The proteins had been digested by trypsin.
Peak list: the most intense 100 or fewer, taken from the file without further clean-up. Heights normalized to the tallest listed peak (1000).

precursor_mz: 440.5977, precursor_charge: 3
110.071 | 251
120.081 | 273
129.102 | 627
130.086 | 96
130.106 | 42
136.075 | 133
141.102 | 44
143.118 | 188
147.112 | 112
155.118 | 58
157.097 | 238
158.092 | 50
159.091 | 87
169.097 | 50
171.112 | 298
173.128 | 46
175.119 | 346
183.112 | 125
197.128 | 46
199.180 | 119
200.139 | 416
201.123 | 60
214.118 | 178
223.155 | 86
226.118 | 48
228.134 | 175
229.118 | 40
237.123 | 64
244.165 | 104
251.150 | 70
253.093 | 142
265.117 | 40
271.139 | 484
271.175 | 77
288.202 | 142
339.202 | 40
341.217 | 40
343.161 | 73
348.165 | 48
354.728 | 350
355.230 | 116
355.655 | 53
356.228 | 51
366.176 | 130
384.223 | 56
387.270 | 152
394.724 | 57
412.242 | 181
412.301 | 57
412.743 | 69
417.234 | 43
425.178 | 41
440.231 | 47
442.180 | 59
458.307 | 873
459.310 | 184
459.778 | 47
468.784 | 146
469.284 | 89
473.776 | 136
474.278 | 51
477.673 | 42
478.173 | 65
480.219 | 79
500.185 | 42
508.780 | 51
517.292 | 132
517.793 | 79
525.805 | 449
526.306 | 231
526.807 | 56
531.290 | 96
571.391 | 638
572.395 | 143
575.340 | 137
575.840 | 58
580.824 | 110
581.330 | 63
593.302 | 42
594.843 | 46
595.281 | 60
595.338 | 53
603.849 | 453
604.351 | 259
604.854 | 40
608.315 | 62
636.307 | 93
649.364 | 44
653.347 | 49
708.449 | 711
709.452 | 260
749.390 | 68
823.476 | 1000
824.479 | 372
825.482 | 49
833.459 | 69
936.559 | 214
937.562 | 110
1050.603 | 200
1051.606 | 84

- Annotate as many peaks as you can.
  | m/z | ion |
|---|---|
| 175.119 | y(1) |
| 288.202 | y(2) |
| 387.270 | y(3) |
| 458.307 | y(4) |
| 571.391 | y(5) |
| 708.449 | y(6) |
| 354.728 | y(6)++ |
| 823.476 | y(7) |
| 412.242 | y(7)++ |
| 936.559 | y(8) |
| 468.784 | y(8)++ |
| 1050.603 | y(9) |
| 525.805 | y(9)++ |
| 575.340 | y(10)++ |
| 603.849 | y(11)++ |
| 171.112 | b(2) |
| 384.223 | b(4) |
| 749.390 | b(7) |
| 158.092 | y(1)-NH3 |
| 271.175 | y(2)-NH3 |
| 459.778 | y(8)-H2O++ |
| 517.292 | y(9)-NH3++ |
| 594.843 | y(11)-H2O++ |
| 595.338 | y(11)-NH3++ |
| 143.118 | a(2) |
| 356.228 | a(4) |
| 129.102 | internal-GV-CO |
| 157.097 | internal-GV |
| 200.139 | internal-NI-CO |
| 201.123 | internal-ID-CO |
| 214.118 | internal-VN |
| 223.155 | internal-HI-CO |
| 228.134 | internal-NI |
| 229.118 | internal-ID |
| 251.150 | internal-HI |
| 253.093 | internal-DH |
| 271.139 | internal-GVN |
| 343.161 | internal-NID |
| 366.176 | internal-IDH |
| 480.219 | internal-NIDH |
| 110.071 | Imm-H |
| 130.106 | internal-GV-CO isotope |
| 355.230 | y(6)++ isotope |
| 412.743 | y(7)++ isotope |
| 459.310 | y(4) isotope |
| 469.284 | y(8)++ isotope |
| 517.793 | y(9)-NH3++ isotope |
| 526.306 | y(9)++ isotope |
| 526.807 | y(9)++ 2nd isotope |
| 572.395 | y(5) isotope |
| 575.840 | y(10)++ isotope |
| 604.351 | y(11)++ isotope |
| 604.854 | y(11)++ 2nd isotope |
| 709.452 | y(6) isotope |
| 824.479 | y(7) isotope |
| 825.482 | y(7) 2nd isotope |
| 937.562 | y(8) isotope |
| 1051.606 | y(9) isotope |

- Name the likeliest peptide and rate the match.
  LGVNIDHIAVLR
How sure: 99%

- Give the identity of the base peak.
  The peak at m/z 823.476 is y(7): the last 7 residues (DHIAVLR), charge 1+.

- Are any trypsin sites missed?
  None were missed.

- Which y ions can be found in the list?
  y1, y2, y3, y4, y5, y6, y7, y8, y9, y10 and y11.